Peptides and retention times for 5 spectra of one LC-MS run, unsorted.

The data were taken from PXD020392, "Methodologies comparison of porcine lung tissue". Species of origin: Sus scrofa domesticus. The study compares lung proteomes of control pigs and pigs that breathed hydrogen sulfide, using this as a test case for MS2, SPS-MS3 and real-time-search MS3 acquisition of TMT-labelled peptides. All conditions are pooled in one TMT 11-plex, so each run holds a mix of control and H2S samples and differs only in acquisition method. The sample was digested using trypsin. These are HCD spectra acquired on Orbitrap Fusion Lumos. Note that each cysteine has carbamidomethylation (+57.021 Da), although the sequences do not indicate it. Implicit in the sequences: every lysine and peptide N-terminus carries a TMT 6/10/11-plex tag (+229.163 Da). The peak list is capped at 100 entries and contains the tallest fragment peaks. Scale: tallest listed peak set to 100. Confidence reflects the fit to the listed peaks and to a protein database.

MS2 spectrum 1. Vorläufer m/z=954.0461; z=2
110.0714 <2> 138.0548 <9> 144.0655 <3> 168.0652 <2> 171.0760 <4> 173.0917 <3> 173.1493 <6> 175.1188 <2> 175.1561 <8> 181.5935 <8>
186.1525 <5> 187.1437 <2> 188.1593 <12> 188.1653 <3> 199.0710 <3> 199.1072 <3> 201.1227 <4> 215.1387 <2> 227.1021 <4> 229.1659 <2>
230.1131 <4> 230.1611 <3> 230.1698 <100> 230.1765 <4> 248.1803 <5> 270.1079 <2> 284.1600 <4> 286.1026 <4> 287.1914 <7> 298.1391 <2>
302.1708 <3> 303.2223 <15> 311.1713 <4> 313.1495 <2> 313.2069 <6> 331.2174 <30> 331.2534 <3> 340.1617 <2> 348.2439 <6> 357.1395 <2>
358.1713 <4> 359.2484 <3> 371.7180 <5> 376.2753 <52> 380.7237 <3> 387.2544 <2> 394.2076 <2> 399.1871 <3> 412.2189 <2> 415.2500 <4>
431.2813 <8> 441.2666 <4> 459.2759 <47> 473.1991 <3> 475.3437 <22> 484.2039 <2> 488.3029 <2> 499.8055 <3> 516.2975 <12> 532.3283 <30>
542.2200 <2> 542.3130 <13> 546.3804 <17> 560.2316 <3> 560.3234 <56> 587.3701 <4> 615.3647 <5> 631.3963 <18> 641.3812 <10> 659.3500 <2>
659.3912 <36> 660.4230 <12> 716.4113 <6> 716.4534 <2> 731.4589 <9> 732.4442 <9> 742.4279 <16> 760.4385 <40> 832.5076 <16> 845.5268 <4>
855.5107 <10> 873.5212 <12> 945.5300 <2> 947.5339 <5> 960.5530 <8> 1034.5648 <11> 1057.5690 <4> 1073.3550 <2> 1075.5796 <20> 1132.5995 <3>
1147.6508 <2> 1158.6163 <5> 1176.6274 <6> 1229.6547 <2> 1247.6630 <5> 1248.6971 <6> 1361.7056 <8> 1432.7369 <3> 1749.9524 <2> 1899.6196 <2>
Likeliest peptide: TQTVTLSDTANAVK, 99%
Peaks accounted for: 173.0917 [int(TA)], 187.1437 [int(TL-CO)], 201.1227 [int(TV)], 215.1387 [int(TL)], 230.1131 [int(QT)], 230.1698 [intact tag], 284.1600 [int(TVT-H2O)], 302.1708 [int(TVT)], 303.2223 [a1+], 331.2174 [b1+], 358.1713 [int(TANA)], 359.2484 [y1-NH3+], 376.2753 [y1+], 431.2813 [a2+], 441.2666 [b2-H2O+], 459.2759 [b2+], 475.3437 [y2+], 532.3283 [a3+], 542.3130 [b3-H2O+], 546.3804 [y3+], 560.3234 [b3+], 631.3963 [a4+], 641.3812 [b4-H2O+], 659.3912 [b4+], 660.4230 [y4+], 731.4589 [y5+], 732.4442 [a5+], 742.4279 [b5-H2O+], 760.4385 [b5+], 832.5076 [y6+], 845.5268 [a6+], 855.5107 [b6-H2O+], 873.5212 [b6+], 945.5300 [precursor-NH3++], 947.5339 [y7+], 960.5530 [b7+], 1034.5648 [y8+], 1057.5690 [b8-H2O+], 1075.5796 [b8+], 1147.6508 [y9+], 1158.6163 [b9-H2O+], 1176.6274 [b9+], 1229.6547 [b10-H2O+], 1247.6630 [b10+], 1248.6971 [y10+], 1361.7056 [b11+], 1432.7369 [b12+]
Recorded at 98.8 min

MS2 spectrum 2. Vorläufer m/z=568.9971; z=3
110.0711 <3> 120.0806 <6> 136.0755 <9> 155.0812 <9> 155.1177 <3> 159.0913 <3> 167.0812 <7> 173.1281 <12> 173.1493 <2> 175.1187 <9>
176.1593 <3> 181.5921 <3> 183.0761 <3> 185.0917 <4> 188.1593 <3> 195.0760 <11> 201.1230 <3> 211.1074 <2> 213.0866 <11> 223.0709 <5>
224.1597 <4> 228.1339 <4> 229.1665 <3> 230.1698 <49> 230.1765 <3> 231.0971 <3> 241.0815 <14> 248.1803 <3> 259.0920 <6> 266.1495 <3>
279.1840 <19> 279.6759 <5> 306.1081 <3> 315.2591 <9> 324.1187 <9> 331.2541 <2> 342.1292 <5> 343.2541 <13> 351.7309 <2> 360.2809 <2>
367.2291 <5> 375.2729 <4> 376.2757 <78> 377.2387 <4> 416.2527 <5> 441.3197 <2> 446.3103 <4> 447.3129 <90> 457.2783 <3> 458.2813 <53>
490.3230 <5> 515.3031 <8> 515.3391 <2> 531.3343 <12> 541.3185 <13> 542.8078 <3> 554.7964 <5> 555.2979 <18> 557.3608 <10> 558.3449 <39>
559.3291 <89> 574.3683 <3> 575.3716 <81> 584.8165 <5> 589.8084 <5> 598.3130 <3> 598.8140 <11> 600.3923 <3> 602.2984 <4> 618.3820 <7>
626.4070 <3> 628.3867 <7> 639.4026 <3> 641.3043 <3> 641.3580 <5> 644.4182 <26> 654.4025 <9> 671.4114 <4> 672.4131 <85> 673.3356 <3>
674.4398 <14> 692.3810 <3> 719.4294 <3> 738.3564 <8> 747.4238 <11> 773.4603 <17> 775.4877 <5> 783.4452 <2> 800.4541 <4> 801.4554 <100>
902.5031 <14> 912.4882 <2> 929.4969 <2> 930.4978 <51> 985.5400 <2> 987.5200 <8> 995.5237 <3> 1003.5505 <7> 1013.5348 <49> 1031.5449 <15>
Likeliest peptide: LDTLEETVQAK, 99%
Peaks accounted for: 173.1281 [int(TV-CO)], 201.1230 [int(TV)], 213.0866 [int(ET-H2O)], 224.1597 [y2++], 228.1339 [int(VQ)], 230.1698 [intact tag], 231.0971 [int(ET)], 241.0815 [int(EE-H2O)], 259.0920 [int(EE)], 279.6759 [y3-NH3++], 315.2591 [a1+], 343.2541 [b1+], 376.2757 [y1+], 447.3129 [y2+], 458.2813 [b2+], 531.3343 [a3+], 541.3185 [b3-H2O+], 557.3608 [y3-H2O+], 558.3449 [y3-NH3+], 559.3291 [b3+], 575.3716 [y3+], 644.4182 [a4+], 654.4025 [b4-H2O+], 672.4131 [b4+], 674.4398 [y4+], 773.4603 [a5+], 775.4877 [y5+], 783.4452 [b5-H2O+], 801.4554 [b5+], 902.5031 [a6+], 912.4882 [b6-H2O+], 930.4978 [b6+], 1003.5505 [a7+], 1013.5348 [b7-H2O+], 1031.5449 [b7+]
Recorded at 130.2 min

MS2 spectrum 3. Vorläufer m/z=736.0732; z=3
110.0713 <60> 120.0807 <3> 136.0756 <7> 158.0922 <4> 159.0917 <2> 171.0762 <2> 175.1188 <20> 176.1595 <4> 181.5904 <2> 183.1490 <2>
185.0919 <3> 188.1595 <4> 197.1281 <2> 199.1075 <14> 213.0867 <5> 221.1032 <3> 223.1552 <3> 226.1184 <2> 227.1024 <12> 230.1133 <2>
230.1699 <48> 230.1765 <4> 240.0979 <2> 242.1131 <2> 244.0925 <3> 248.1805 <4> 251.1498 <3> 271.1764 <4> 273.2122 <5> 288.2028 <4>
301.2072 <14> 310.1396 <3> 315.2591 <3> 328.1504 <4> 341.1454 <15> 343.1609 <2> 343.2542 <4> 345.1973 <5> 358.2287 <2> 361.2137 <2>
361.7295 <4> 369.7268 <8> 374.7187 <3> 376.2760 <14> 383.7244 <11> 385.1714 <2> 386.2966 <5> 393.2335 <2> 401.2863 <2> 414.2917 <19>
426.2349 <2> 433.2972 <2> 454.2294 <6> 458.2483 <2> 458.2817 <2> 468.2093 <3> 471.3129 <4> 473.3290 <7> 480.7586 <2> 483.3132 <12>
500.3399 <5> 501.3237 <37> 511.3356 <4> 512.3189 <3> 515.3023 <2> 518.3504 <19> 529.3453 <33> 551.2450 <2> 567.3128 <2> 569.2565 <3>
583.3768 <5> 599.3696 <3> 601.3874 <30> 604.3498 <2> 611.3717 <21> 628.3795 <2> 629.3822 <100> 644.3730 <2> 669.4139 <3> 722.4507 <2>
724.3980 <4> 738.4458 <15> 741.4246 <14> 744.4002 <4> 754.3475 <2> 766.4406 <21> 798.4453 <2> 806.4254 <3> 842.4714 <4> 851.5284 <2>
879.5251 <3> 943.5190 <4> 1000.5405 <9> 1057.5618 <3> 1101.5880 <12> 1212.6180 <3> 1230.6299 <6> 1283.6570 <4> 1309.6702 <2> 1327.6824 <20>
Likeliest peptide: ALSQHLPETGTTPDQLLR, 99%
Peaks accounted for: 110.0713 [immonium H], 158.0922 [y1-NH3+], 175.1188 [y1+], 185.0919 [int(PD-CO)], 199.1075 [int(TP)], 213.0867 [int(PD)], 223.1552 [int(HL-CO)], 227.1024 [int(PE)], 230.1699 [intact tag], 244.0925 [int(DQ)], 251.1498 [int(HL)], 271.1764 [y2-NH3+], 273.2122 [a1+], 288.2028 [y2+], 301.2072 [b1+], 310.1396 [int(PET-H2O)], 328.1504 [int(PET)], 341.1454 [int(PDQ)], 374.7187 [b5-H2O++], 383.7244 [b5++], 385.1714 [int(PETG)], 386.2966 [a2+], 401.2863 [y3+], 414.2917 [b2+], 454.2294 [int(PDQL)], 473.3290 [a3+], 483.3132 [b3-H2O+], 501.3237 [b3+], 511.3356 [y4-H2O+], 512.3189 [y4-NH3+], 529.3453 [y4+], 567.3128 [int(PDQLL)], 601.3874 [a4+], 611.3717 [b4-H2O+], 629.3822 [b4+], 644.3730 [y5+], 724.3980 [y6-NH3+], 738.4458 [a5+], 741.4246 [y6+], 766.4406 [b5+], 842.4714 [y7+], 851.5284 [a6+], 879.5251 [b6+], 943.5190 [y8+], 1000.5405 [y9+], 1101.5880 [y10+], 1212.6180 [y11-H2O+], 1230.6299 [y11+], 1309.6702 [y12-H2O+], 1327.6824 [y12+]
Recorded at 113.7 min

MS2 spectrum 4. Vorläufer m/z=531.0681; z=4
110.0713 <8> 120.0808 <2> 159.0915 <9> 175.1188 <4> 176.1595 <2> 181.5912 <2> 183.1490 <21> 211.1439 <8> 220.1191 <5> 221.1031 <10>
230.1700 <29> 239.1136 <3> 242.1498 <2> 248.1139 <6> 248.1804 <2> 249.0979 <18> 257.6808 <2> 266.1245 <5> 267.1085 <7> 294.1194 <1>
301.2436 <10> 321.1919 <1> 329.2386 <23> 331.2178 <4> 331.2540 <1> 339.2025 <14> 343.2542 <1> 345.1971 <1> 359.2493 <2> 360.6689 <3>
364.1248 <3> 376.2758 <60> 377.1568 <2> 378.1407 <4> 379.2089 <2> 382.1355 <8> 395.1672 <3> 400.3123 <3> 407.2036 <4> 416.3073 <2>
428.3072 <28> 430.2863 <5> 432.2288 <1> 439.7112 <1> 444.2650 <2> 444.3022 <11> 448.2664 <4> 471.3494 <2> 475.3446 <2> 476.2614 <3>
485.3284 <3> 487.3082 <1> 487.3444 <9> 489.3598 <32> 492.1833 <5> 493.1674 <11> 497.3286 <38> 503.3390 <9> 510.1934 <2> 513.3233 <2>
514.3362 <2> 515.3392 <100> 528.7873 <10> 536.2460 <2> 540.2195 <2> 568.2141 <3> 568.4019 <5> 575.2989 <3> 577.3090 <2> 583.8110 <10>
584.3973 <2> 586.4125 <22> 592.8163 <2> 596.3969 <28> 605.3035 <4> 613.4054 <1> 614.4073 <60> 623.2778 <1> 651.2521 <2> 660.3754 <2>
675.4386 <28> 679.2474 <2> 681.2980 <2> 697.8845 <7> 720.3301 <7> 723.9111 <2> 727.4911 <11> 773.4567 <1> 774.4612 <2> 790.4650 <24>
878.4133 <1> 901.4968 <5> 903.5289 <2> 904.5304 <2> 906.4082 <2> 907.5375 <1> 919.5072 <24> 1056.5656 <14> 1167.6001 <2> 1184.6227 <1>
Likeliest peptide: VVSVLPIQHEDWLK, 99%
Peaks accounted for: 110.0713 [immonium H], 159.0915 [immonium W], 183.1490 [int(LP-CO)], 211.1439 [int(LP)], 230.1700 [intact tag], 239.1136 [int(HE-CO)], 242.1498 [int(IQ)], 249.0979 [int(HE-H2O)], 266.1245 [int(QH)], 267.1085 [int(HE)], 301.2436 [a1+], 329.2386 [b1+], 339.2025 [int(PIQ)], 359.2493 [y1-NH3+], 364.1248 [int(HED-H2O)], 376.2758 [y1+], 377.1568 [int(QHE-H2O)], 379.2089 [int(IQH)], 382.1355 [int(HED)], 395.1672 [int(QHE)], 400.3123 [a2+], 428.3072 [b2+], 471.3494 [y2-H2O+], 476.2614 [int(PIQH)], 487.3444 [a3+], 489.3598 [y2+], 497.3286 [b3-H2O+], 510.1934 [int(QHED)], 515.3392 [b3+], 528.7873 [y6++], 568.2141 [int(HEDW)], 583.8110 [y7-H2O++], 586.4125 [a4+], 592.8163 [y7++], 596.3969 [b4-H2O+], 605.3035 [int(PIQHE)], 614.4073 [b4+], 675.4386 [y3+], 697.8845 [y9++], 720.3301 [int(PIQHED)], 723.9111 [b11++], 727.4911 [b5+], 790.4650 [y4+], 901.4968 [y5-H2O+], 919.5072 [y5+], 1056.5656 [y6+], 1167.6001 [y7-NH3+], 1184.6227 [y7+]
Recorded at 140.7 min

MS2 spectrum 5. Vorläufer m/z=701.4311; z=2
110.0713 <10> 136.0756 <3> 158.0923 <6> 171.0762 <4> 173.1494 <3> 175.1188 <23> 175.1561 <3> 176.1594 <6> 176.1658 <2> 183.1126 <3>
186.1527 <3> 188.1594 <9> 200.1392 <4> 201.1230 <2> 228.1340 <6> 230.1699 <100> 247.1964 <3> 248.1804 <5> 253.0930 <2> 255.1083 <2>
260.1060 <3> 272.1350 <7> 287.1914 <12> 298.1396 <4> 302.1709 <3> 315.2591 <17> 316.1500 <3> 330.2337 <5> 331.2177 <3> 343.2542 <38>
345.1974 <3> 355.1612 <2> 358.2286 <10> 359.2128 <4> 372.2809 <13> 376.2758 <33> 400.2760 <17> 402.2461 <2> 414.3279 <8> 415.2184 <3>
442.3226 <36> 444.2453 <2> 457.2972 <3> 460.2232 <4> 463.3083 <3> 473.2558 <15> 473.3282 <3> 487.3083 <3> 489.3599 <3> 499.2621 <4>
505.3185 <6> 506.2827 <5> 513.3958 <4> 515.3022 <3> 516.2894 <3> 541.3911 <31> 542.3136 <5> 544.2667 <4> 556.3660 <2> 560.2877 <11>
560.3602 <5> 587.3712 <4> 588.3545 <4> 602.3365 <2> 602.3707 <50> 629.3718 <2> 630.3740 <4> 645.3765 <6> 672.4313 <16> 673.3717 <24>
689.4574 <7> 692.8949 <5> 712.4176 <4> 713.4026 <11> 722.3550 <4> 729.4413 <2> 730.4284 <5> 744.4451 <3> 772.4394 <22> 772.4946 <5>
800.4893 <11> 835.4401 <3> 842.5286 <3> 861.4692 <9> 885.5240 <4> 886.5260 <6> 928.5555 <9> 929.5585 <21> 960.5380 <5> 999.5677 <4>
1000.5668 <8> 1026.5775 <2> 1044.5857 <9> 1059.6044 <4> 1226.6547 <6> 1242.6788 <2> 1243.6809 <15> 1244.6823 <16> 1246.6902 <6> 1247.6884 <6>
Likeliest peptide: LVVMQPEK, 99%
Peaks accounted for: 230.1699 [intact tag], 315.2591 [a1+], 343.2542 [b1+], 355.1612 [int(QPE)], 376.2758 [y1+], 414.3279 [a2+], 442.3226 [b2+], 487.3083 [y2-H2O+], 505.3185 [y2+], 513.3958 [a3+], 541.3911 [b3+], 602.3707 [y3+], 672.4313 [b4+], 712.4176 [y4-H2O+], 713.4026 [y4-NH3+], 730.4284 [y4+], 772.4946 [a5+], 800.4893 [b5+], 861.4692 [y5+], 960.5380 [y6+], 1026.5775 [b7+], 1059.6044 [y7+]
Further peaks fit a co-eluting peptide: QDSLVINLNR, 2+, precursor 700.91. Ions: 175.1188 [y1+], 402.2461 [y3+], 473.2558 [b2+], 516.2894 [y4+], 560.2877 [b3+], 629.3718 [y5+], 673.3717 [b4+], 772.4394 [b5+], 885.5240 [b6+], 928.5555 [y8+], 999.5677 [b7+]
Recorded at 107.0 min